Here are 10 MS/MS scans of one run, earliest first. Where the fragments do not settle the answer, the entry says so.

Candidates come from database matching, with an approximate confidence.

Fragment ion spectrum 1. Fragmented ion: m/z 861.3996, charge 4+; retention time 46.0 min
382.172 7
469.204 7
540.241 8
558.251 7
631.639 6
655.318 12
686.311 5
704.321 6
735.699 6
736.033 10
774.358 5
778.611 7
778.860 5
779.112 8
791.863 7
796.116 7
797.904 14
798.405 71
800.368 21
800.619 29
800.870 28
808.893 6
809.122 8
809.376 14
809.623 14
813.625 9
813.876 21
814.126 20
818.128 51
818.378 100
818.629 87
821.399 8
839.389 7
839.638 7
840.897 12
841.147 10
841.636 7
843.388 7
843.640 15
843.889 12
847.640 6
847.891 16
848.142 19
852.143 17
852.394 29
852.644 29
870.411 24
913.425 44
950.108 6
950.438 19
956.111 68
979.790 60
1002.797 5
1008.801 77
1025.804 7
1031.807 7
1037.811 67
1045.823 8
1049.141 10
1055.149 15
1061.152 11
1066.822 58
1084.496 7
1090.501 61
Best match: ATASSSAQEM(ox)EQQLAEREC(cam)PPHTEQRQPTK isolated at M+1, tentative; or ATASSSAQEMEQQLAEREC(cam)PPH(ox)TEQRQPTK isolated at M+1, speculative; or ATASSSAQEMEQQLAEREC(cam)PPHTEQRQP(ox)TK isolated at M+1, speculative; or ATASSSAQEMEQQLAEREC(cam)P(ox)PHTEQRQPTK isolated at M+1, speculative
Measured neutral mass: 3441.569 Da (M+1 peak)
Peak identities, taking the likeliest candidate: 558.251 [b7-H2O] | 631.639 [y15^3] | 655.318 [y16^3] | 686.311 [b8-H2O] | 704.321 [b8] | 735.699 [y18^3] | 736.033 [y18^3 iso1] | 800.368 [y27^4] | 800.619 [y27^4 iso1] | 800.870 [y27^4 iso2] | 818.128 [y28^4] | 818.378 [y28^4 iso1] | 818.629 [y28^4 iso2] | 821.399 [y20^3] | 843.388 [y29^4] | 843.640 [y29^4 iso1] | 843.889 [y29^4 iso2] | 870.411 [y21^3] | 913.425 [y22^3] | 956.111 [y23^3] | 979.790 [y24^3] | 1008.801 [y25^3] | 1037.811 [y26^3] | 1066.822 [y27^3] | 1090.501 [y28^3]

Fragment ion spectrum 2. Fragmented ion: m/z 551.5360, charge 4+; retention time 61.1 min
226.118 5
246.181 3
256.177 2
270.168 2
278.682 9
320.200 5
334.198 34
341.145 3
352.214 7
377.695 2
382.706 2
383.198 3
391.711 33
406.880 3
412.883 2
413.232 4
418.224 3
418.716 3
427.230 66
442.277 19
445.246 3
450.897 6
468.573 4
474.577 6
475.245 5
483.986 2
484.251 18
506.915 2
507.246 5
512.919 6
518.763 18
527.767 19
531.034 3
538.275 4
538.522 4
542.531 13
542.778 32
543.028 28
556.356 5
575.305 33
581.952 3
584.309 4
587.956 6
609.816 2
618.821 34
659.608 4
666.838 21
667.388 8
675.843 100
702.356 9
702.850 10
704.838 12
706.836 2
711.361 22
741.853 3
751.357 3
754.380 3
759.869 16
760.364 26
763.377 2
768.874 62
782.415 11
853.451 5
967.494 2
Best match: VRVSPQDANSLM(ox)AN(deam)GTLTRR, good
Modified residues: oxidation on M12 and deamidation on N14
Chemical formula: C89H155N31O32S
Error: -1.2 ppm
Cleavages seen: 11 of 19
Measured neutral mass: 2202.115 Da
Order not shown by the fragments: V1-R2, V3-S4, A13-N14, G15-R20
Peak identities: 226.118 [internal PQ] | 256.177 [b2] | 270.168 [b5^2] | 334.198 [b6^2] | 341.145 [internal PQD] | 352.214 [y6^2] | 382.706 [b7-H2O^2] | 383.198 [b7-NH3^2] | 391.711 [b7^2] | 412.883 [y11^3] | 418.224 [b8-H2O^2] | 418.716 [b8-NH3^2] | 427.230 [b8^2] | 442.277 [b4] | 445.246 [y8^2] | 450.897 [y12^3] | 474.577 [y13^3] | 475.245 [b9-H2O^2] | 484.251 [b9^2] | 512.919 [y14^3] | 518.763 [y9^2] | 527.767 [b10^2] | 575.305 [y10^2] | 584.309 [b11^2] | 587.956 [y16^3] | 609.816 [y11-H2O^2] | 618.821 [y11^2] | 666.838 [y12-H2O^2] | 667.388 [b6] | 675.843 [y12^2] | 702.356 [y13-H2O^2] | 702.850 [y13-NH3^2] | 711.361 [y13^2] | 741.853 [b14-H2O^2] | 759.869 [y14-H2O^2] | 760.364 [y14-NH3^2] | 768.874 [y14^2] | 782.415 [b7] | 853.451 [b8] | 967.494 [b9]

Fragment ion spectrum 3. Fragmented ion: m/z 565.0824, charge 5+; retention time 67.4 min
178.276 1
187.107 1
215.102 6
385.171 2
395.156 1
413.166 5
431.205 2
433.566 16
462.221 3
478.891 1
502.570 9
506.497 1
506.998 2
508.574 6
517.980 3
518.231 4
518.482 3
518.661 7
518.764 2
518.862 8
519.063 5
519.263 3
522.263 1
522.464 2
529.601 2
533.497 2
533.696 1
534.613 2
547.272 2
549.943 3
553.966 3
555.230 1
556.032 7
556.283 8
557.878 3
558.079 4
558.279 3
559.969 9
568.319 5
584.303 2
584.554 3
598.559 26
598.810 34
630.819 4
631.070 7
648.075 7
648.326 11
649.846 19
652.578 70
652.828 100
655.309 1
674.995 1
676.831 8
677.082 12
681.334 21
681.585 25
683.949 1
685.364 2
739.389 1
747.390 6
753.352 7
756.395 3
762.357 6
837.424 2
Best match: VDSEGISPN(deam)RTSHAAPAATSGFVGAVGHK, tentative
Measured neutral mass: 2820.376 Da
Peak identities: 187.107 [a2] | 215.102 [b2] | 413.166 [b4-H2O] | 433.566 [y14^3] | 508.574 [b15^3] | 522.263 [y27^5] | 522.464 [y27^5 iso1] | 568.319 [y6] | 649.846 [y14^2] | 685.364 [y15^2] | 753.352 [b15-H2O^2] | 762.357 [b15^2]

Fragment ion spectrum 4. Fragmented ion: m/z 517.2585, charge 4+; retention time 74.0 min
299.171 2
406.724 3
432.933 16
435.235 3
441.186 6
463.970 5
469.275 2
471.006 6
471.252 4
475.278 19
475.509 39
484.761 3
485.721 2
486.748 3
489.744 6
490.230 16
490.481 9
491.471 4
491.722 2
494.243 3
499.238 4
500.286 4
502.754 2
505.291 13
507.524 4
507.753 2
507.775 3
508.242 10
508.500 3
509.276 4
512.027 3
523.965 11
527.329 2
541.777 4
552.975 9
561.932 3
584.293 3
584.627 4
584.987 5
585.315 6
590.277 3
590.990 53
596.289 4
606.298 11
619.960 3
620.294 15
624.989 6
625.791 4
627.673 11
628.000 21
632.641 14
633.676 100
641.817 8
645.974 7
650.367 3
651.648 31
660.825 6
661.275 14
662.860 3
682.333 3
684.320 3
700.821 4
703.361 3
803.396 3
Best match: LGLRNDN(deam)AEEHLLEAENK, tentative; or LGLRN(deam)DNAEEHLLEAENK, tentative
Taxon: Mus musculus
Measured neutral mass: 2065.005 Da
Peak identities, taking the likeliest candidate: 541.777 [y9^2] | 590.277 [y5] | 606.298 [y10^2] | 625.791 [b11^2] | 632.641 [y16^3] | 641.817 [y11^2] | 651.648 [y17^3] | 682.333 [b12^2] | 703.361 [y6] | 803.396 [b14^2]

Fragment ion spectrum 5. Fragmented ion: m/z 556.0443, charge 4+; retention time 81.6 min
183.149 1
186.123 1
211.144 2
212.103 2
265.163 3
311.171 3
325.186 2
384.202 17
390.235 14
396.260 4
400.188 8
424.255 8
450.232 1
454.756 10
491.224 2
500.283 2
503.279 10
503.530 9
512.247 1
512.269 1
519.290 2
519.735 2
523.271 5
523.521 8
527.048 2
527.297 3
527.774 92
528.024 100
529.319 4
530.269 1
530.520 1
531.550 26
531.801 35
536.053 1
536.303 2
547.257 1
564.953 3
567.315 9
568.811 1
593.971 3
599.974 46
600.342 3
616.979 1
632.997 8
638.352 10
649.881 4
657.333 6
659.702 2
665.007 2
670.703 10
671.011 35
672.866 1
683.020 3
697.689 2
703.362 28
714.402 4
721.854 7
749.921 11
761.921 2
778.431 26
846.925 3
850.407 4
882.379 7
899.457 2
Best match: LPNVPLQRS(ph)LDEIHPTRR, good
Modified residues: phosphorylation on S9
Chemical formula: C93H158N31O30P
Error: -2.1 ppm
Cleavages seen: 10 of 17
Taxon: Mus musculus
Measured neutral mass: 2220.148 Da
Order not shown by the fragments: P5-S9, I13-H14, P15-R17
Peak identities: 183.149 [a2] | 211.144 [b2] | 265.163 [y4^2] | 311.171 [internal PNV] | 325.186 [b3] | 390.235 [y6^2] | 396.260 [a4] | 424.255 [b4] | 454.756 [y7^2] | 512.269 [y8^2] | 527.774 [y17^4] | 528.024 [y17^4 iso1] | 529.319 [y4] | 531.550 [parent-H3PO4^4] | 531.801 [parent-H3PO4^4 iso1] | 564.953 [b14^3] | 568.811 [y9^2] | 599.974 [y14^3] | 632.997 [y15^3] | 657.333 [b11^2] | 671.011 [y16^3] | 672.866 [b12-H3PO4^2] | 683.020 [b17^3] | 703.362 [y17^3] | 721.854 [b12^2] | 846.925 [b14^2] | 899.457 [y14^2]

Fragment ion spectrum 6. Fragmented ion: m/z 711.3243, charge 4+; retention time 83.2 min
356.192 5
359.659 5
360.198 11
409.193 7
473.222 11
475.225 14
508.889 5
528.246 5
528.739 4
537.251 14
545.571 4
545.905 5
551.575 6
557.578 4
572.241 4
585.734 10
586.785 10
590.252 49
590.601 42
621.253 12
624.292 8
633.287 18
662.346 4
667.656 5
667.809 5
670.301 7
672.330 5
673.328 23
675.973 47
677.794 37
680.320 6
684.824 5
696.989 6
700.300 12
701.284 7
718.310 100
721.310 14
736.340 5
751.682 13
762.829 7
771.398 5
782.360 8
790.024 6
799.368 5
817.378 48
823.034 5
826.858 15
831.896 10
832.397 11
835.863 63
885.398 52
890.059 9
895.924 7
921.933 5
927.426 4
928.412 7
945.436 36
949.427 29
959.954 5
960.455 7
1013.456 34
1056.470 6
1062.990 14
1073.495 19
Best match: HC(cam)AYEH(ox)DIQALSTQVQQVQDDGQR, speculative; or H(ox)C(cam)AYEHDIQALSTQVQQVQDDGQR, speculative
Measured neutral mass: 2841.268 Da
Peak identities, taking the likeliest candidate: 356.192 [internal QVQ] | 359.659 [y6^2] | 360.198 [y3] | 409.193 [y7^2] | 473.222 [y8^2] | 475.225 [y4] | 528.246 [y9-H2O^2] | 528.739 [y9-NH3^2] | 537.251 [y9^2] | 557.578 [b14^3] | 572.241 [y5-H2O] | 585.734 [b9^2] | 586.785 [y10^2] | 590.252 [y5] | 590.601 [b15^3] | 621.253 [b10^2] | 633.287 [b16^3] | 675.973 [b17^3] | 677.794 [b11^2] | 700.300 [y6-H2O] | 701.284 [y6-NH3] | 718.310 [y6] | 721.310 [b12^2] | 736.340 [y13-NH3^2] | 751.682 [b19^3] | 762.829 [b13-H2O^2] | 790.024 [b20^3] | 799.368 [y7-H2O] | 817.378 [y7] | 826.858 [b14-H2O^2] | 835.863 [b14^2] | 885.398 [b15^2] | 890.059 [b23^3] | 927.426 [y8-H2O] | 928.412 [y8-NH3] | 945.436 [y8] | 949.427 [b16^2] | 1013.456 [b17^2] | 1056.470 [y9-NH3] | 1062.990 [b18^2] | 1073.495 [y9]

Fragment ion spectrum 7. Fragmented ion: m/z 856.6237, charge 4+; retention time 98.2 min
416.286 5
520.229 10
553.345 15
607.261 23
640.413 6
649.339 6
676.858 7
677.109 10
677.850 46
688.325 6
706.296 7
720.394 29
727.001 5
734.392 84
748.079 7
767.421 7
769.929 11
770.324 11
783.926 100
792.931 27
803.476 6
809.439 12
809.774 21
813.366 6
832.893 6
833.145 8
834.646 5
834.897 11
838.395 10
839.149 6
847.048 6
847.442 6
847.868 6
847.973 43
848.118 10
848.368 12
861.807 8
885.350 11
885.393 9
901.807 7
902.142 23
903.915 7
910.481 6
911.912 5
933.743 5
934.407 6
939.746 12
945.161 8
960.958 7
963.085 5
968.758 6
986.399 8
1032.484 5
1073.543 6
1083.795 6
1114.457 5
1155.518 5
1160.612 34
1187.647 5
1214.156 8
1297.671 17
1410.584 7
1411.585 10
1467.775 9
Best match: RVSQGHN(deam)GDLYFSNVM(ox)LQDMQTDYSC(cam)NAR, fair; or RVSQ(deam)GHNGDLYFSNVM(ox)LQDMQTDYSC(cam)NAR, speculative
Taxon: Mus musculus
Measured neutral mass: 3422.466 Da
Peak identities, taking the likeliest candidate: 520.229 [y4] | 607.261 [y5] | 688.325 [b12^2] | 727.001 [b19^3] | 770.324 [y6] | 813.366 [b21^3] | 838.395 [b15^2] | 847.048 [b22^3] | 885.350 [y7] | 885.393 [b23^3] | 911.912 [b16^2] | 934.407 [b9-H2O] | 939.746 [b24^3] | 968.758 [b25^3] | 986.399 [y8] | 1032.484 [b18^2] | 1083.795 [b28^3] | 1114.457 [y9] | 1155.518 [b20^2]

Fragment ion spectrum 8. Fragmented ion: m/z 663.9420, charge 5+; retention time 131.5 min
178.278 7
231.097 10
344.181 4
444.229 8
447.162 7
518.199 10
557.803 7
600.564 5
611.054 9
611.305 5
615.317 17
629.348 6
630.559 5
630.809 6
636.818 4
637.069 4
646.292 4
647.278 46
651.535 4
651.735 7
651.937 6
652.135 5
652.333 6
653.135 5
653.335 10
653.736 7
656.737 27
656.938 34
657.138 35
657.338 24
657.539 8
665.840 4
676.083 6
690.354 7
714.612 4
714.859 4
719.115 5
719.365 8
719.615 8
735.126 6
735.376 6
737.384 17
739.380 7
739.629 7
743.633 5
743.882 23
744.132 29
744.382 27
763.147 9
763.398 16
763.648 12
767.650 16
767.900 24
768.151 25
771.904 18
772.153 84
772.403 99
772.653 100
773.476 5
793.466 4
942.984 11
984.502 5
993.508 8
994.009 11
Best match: TEIVQLLLQHM(ox)AHPDAATTN(deam)GYTPLHISAR, speculative
Measured neutral mass: 3314.674 Da
Peak identities: 231.097 [b2] | 344.181 [b3] | 444.229 [y12^3] | 557.803 [y10^2] | 615.317 [y11^2] | 665.840 [y12^2] | 793.466 [y7] | 942.984 [b17^2] | 984.502 [b18-H2O^2] | 993.508 [b18^2] | 994.009 [b18^2 iso1]

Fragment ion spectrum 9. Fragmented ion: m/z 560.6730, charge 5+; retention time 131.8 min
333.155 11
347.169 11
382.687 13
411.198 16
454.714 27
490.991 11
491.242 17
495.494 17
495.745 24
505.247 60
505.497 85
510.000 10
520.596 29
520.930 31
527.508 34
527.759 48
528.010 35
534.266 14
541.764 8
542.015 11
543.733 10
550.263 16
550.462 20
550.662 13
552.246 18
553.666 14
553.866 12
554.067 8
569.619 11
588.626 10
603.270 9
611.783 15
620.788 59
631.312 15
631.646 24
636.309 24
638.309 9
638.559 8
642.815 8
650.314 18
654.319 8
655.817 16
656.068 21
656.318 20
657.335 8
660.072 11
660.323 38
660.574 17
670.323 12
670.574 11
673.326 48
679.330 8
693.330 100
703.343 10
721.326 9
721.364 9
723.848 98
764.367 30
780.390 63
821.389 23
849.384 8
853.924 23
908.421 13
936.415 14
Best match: SGAFGHLFRPDNFIFGQSGAGNNW(kyn)AK, speculative
Measured neutral mass: 2798.329 Da
Peak identities: 333.155 [internal FGQ] | 347.169 [y6^2] | 382.687 [y7^2] | 411.198 [y8^2] | 454.714 [y9^2] | 520.596 [b14^3] | 520.930 [b14^3 iso1] | 569.619 [b15^3] | 588.626 [b16^3] | 611.783 [y12-H2O^2] | 620.788 [y12^2] | 631.312 [b17^3] | 631.646 [b17^3 iso1] | 636.309 [y5] | 650.314 [b12^2] | 660.323 [b18^3] | 670.323 [b7] | 679.330 [b19^3] | 693.330 [y6] | 723.848 [b13^2] | 764.367 [y7] | 780.390 [b14^2] | 821.389 [y8] | 853.924 [b15^2] | 908.421 [y9]

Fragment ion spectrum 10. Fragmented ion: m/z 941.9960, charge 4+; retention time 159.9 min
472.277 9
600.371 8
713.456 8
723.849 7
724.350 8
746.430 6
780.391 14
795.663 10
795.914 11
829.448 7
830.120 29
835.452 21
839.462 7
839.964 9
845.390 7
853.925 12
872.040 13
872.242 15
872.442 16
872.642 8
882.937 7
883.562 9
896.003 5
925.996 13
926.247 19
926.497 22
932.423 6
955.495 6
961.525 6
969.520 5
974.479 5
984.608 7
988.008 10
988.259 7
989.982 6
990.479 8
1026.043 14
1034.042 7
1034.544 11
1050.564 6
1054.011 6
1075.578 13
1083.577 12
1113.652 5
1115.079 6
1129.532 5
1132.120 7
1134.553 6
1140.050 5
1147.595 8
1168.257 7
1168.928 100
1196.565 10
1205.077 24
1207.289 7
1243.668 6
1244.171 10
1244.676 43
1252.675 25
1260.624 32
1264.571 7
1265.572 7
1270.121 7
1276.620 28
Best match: GSIM(ox)LDREASSLPQLVEMIADHQIETGLLKPDLK isolated at M+1, tentative; or GSIMLDREASSLP(ox)QLVEMIADHQIETGLLKPDLK isolated at M+1, speculative; or GSIMLDREASSLPQLVEM(ox)IADHQIETGLLKPDLK isolated at M+1, speculative
Taxon: Mus musculus
Measured neutral mass: 3763.955 Da (M+1 peak)
Peak identities, taking the likeliest candidate: 472.277 [y4] | 600.371 [y5] | 713.456 [y6] | 746.430 [y13^2] | 830.120 [y22^3] | 839.462 [y15^2] | 839.964 [y15^2 iso1] | 883.562 [y8] | 896.003 [y16^2] | 961.525 [y17^2] | 984.608 [y9] | 1026.043 [y18^2] | 1075.578 [y19^2] | 1113.652 [y10] | 1132.120 [y20^2] | 1168.928 [b32^3] | 1244.676 [y22^2] | 1260.624 [b23-H2O^2] | 1276.620 [b12]

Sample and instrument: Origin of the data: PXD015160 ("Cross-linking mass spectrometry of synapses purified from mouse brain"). The sample is from Mus musculus. Synaptosomes cross-linked with 1 mM DSSO, urea denaturation, DTT/iodoacetamide, Lys-C and trypsin digestion, C18 desalting, SCX fractionation; C18 reversed-phase LC, Orbitrap Fusion CID-MS2-MS3-ETD-MS2. The peptides come from proteins digested with trypsin. Note that the data were acquired on LTQ Orbitrap with CID fragmentation.